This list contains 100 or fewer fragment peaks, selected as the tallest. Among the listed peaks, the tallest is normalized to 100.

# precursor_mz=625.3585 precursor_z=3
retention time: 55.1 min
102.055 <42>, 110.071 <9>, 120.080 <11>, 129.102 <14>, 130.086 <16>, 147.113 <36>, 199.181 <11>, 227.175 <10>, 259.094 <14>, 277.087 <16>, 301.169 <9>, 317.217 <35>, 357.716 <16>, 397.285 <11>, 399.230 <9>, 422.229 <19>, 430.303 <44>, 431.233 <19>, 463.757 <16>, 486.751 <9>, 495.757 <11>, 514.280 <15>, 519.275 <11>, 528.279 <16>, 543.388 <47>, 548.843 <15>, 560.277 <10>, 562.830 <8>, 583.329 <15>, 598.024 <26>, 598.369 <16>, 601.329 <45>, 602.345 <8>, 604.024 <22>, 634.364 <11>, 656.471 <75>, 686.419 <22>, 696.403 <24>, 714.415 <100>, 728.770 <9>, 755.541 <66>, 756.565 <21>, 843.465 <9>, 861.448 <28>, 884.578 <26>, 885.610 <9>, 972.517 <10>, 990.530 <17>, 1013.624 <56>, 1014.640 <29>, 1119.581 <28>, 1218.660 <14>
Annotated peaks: 147.113 y1 | 317.217 y3 | 430.303 y4 | 543.388 y5 | 656.471 y6 | 755.541 y7 | 884.578 y8 | 1013.624 y9 | 601.329 b5 | 301.169 b5++ | 714.415 b6 | 357.716 b6++ | 861.448 b7 | 431.233 b7++ | 495.757 b8++ | 560.277 b9++ | 129.102 y1-H2O | 130.086 y1-NH3 | 583.329 b5-H2O | 696.403 b6-H2O | 422.229 b7-H2O++ | 486.751 b8-H2O++ | 102.055 a1 | 686.419 a6 | 604.024 parent-CH4SO+++ | 199.181 internal LL-CO | 227.175 internal LL | 259.094 internal EE | 277.087 internal M[Oxidation]E
Rank 1: ETRLTLM[Oxidation]EEVLLLGLK, probability 99%
PTMs: oxidation on M7
Calculated mass: 1873.0594 Da
Share of listed intensity explained: 72%
Stretches of unproven order: E1-T5, G14-L15

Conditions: Material from Homo sapiens was analysed. Peptides were generated by digestion with trypsin. Which fragmentation method? HCD.